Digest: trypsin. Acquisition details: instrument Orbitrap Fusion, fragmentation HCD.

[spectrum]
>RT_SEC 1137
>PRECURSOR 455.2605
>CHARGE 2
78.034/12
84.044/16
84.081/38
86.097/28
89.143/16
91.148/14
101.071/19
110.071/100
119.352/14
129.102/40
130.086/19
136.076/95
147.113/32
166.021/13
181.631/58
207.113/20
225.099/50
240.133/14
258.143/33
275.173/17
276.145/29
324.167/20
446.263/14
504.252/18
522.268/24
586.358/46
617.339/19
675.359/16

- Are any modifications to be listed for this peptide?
  None to report.

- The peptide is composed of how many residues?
  8 residues.

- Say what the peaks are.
  imm. Q-NH3: 84.044
imm. K-NH3: 84.081
imm. L/I: 86.097
imm. Q: 101.071
imm. H: 110.071
y1-H2O: 129.102
y1-NH3: 130.086
y1: 147.113
b2: 225.099
y2-NH3: 258.143
y2: 275.173
b3: 324.167
b5: 522.268
y5: 586.358
b6-H2O: 617.339

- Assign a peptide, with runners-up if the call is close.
  HSVPTLQK - 99%

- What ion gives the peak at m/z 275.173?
  The peak at m/z 275.173 is assigned to y2, which represents the last 2 residues (QK), charge 1+.